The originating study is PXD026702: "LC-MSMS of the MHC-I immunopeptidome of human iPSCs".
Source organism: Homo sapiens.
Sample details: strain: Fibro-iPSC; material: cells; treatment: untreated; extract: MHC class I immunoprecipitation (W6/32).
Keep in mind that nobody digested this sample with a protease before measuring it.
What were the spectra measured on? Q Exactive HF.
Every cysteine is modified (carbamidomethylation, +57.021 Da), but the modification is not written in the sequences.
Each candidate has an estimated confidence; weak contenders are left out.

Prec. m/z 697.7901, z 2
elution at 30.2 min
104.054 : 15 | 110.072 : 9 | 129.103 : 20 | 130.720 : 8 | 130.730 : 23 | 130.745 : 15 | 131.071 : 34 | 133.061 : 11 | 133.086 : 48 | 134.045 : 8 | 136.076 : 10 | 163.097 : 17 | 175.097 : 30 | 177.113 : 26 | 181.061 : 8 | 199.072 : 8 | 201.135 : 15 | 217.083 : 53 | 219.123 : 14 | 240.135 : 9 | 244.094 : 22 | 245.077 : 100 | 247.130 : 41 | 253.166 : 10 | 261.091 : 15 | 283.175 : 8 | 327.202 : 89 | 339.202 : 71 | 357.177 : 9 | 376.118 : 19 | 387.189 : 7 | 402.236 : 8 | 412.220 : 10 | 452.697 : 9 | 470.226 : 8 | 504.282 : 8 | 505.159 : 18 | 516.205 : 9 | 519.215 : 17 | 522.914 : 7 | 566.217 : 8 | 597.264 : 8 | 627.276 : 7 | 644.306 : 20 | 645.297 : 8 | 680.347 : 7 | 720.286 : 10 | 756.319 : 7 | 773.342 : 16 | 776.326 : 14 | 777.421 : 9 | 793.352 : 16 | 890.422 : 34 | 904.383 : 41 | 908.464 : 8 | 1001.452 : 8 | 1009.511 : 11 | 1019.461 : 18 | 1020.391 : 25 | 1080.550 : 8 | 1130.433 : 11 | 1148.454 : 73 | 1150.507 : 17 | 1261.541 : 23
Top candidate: DEMEKSGQDQLD, probability 0.99
Molecular formula: C54H87N15O26S
Monoisotopic mass: 1393.5667 Da
Mass error: -0.8 ppm
Share of listed intensity explained: 39%
Species: Homo sapiens
Observed mass: 1393.566 Da
Order not shown by the fragments: D1-E2, K5-S6, G7-D9
Assignments: {"104.054": "immonium M", "134.045": "y1", "217.083": "a2", "245.077": "b2", "247.130": "y2", "357.177": "y3-H2O", "376.118": "b3", "505.159": "b4", "566.217": "b10-NH3++", "720.286": "b6", "890.422": "y8", "1001.452": "y9-H2O", "1019.461": "y9", "1020.391": "b9", "1130.433": "b10-H2O", "1148.454": "b10", "1150.507": "y10", "1261.541": "b11"}